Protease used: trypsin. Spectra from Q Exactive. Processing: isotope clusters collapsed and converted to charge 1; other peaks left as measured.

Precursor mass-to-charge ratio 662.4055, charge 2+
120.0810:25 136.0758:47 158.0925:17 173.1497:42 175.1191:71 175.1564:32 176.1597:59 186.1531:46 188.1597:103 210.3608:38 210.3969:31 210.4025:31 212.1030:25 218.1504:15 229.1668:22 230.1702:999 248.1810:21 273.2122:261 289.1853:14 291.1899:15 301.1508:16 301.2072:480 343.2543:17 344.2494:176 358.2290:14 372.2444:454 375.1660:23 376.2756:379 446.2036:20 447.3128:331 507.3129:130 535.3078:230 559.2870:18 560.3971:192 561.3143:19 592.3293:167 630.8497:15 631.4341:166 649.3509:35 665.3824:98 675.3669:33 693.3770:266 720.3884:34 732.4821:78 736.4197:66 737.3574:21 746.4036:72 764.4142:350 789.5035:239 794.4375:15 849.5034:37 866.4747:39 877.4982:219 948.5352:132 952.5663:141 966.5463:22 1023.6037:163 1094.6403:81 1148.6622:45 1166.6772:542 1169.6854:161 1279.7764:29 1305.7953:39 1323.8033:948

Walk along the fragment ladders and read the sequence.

Precursor at m/z 662.4055 and 2+, hence neutral mass 1322.796 Da.

y series, C-terminal end first, starting from the mass of water plus a proton (19.018):
y1 376.2756: +357.2578 = K(+229.16)
y2 447.3128: +71.0372 = A
y3 560.3971: +113.0843 = L/I
y4 631.4341: +71.0370 = A
y5 732.4821: +101.0480 = T
y6 789.5035: +57.0214 = G
y7 952.5663: +163.0628 = Y
y8 1023.6037: +71.0374 = A
Taking the last y ion from MH+ leaves 300.20 = A with the terminal +229.16

b-ion series, N-terminus onward, starting at 1.007 (a proton):
b1 301.2072: +300.1999 = A with the terminal +229.16
b2 372.2444: +71.0372 = A
b3 535.3078: +163.0634 = Y
b4 592.3293: +57.0215 = G
b5 693.3770: +101.0477 = T
b6 764.4142: +71.0372 = A
b7 877.4982: +113.0840 = L/I
b8 948.5352: +71.0370 = A
Gap from the last b ion to MH+ - H2O: 357.26 = K(+229.16)

(tmt)-AAYGTALAK(tmt) matches; calculated mass 1322.796 Da. The mass differences alone cannot distinguish L from I.

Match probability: 99%
Annotated peaks: 136.0758 (imm(Y)), 230.1702 (whole tag), 273.2122 (a1), 301.2072 (b1), 344.2494 (a2), 358.2290 (y5-NH3^2+), 372.2444 (b2), 376.2756 (y1), 447.3128 (y2), 507.3129 (a3), 535.3078 (b3), 560.3971 (y3), 592.3293 (b4), 631.4341 (y4), 665.3824 (a5), 675.3669 (b5-H2O), 693.3770 (b5), 732.4821 (y5), 736.4197 (a6), 746.4036 (b6-H2O), 764.4142 (b6), 789.5035 (y6), 849.5034 (a7), 877.4982 (b7), 948.5352 (b8), 952.5663 (y7), 1023.6037 (y8), 1323.8033 (precursor)